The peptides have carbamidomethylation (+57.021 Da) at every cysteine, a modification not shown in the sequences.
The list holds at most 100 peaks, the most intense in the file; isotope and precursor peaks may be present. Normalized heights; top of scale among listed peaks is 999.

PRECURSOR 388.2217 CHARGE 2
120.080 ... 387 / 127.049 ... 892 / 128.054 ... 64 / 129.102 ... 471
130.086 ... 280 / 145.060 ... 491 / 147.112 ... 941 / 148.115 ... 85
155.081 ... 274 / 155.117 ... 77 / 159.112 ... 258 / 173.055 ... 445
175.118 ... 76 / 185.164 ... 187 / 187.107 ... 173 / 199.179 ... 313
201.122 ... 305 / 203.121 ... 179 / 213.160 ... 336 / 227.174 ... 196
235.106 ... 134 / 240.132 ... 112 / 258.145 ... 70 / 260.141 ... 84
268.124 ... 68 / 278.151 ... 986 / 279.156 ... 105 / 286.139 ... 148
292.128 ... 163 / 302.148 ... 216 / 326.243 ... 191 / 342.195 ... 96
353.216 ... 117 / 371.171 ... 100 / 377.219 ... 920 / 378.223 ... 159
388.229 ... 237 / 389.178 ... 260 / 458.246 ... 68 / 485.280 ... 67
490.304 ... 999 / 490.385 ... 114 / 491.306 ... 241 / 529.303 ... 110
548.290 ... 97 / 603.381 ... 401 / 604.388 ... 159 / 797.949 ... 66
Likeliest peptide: GDIIVMK [near certain, 99%]
Elemental formula: C34H62N8O10S
Theoretical neutral mass: 774.4310 Da
Share of listed intensity explained: 64%
Backbone bonds with an ion: 5 of 6
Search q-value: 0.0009
Protein: Transforming acid coiled-coil-containing protein 1 (tac-1, G5ECG0)
Observed mass: 774.429 Da
Order not shown by the fragments: G1-D2
Assigned peaks:
129.102,y1-H2O+
130.086,y1-NH3+
145.060,a2+
147.112,y1+
148.115,y1+ M+1
173.055,b2+
185.164,int IV-CO
199.179,int II-CO
213.160,int IV
227.174,int II
258.145,a3+
260.141,y2-H2O+
278.151,y2+
279.156,y2+ M+1
286.139,b3+
326.243,int IIV
377.219,y3+
378.223,y3+ M+1
490.304,y4+
491.306,y4+ M+1
603.381,y5+
604.388,y5+ M+1

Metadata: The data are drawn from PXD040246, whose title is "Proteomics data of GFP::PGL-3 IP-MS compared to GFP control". The material is from Caenorhabditis elegans. Recorded for this sample: material: embryos; treatment: heat stress (26 °C); extract: GFP-Trap immunoprecipitation. Proteolytic enzyme: trypsin. Fragmentation: HCD; instrument: Orbitrap Exploris 480.